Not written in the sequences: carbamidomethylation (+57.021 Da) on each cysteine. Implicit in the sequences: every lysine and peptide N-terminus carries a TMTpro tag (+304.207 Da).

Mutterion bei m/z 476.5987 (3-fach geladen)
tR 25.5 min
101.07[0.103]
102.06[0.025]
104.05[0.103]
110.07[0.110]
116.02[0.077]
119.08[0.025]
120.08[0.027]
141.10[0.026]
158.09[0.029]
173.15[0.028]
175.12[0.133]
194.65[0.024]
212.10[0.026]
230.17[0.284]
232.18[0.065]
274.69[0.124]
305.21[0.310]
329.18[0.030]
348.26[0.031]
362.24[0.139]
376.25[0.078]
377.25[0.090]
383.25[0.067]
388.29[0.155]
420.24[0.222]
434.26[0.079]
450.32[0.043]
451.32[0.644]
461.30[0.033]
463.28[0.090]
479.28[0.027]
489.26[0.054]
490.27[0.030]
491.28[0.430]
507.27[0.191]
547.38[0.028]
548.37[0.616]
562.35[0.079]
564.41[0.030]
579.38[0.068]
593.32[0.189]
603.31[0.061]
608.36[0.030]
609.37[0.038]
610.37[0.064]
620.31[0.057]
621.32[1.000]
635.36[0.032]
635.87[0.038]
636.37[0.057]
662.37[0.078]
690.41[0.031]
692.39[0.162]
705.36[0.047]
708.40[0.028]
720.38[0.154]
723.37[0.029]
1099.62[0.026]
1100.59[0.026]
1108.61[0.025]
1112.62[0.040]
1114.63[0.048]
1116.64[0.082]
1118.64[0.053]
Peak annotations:
mz,ion
451.32,y1
548.37,y2
274.69,y2²⁺
708.40,y3
420.24,b1
507.27,b2
621.32,b3
720.38,b4
489.26,b2-H2O
603.31,b3-H2O
479.28,a2
593.32,a3
692.39,a4
305.21,whole tag
Leading candidate: DSNVCPK
Match probability: 99%
Modified residues: only the fixed ones; Molecular formula: C48[13C]14H104N12[15N]4O19S; Precursor mass error: +0.5 ppm; Intensity explained: 53%; Cleavages seen: 6 of 6; Measured neutral mass: 1426.774 Da; Order not fixed by the main ion series: none

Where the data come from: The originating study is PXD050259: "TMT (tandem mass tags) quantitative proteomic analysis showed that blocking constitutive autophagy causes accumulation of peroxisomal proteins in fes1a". The origin of the sample is Arabidopsis thaliana. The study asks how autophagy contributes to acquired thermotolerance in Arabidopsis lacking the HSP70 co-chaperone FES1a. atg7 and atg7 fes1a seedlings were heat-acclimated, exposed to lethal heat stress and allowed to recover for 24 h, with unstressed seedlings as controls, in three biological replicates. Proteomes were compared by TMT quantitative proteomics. The sample: material: seedlings; medium: MS solid medium. The sample was digested using trypsin. MS2 spectra: HCD, acquired on Q Exactive HF.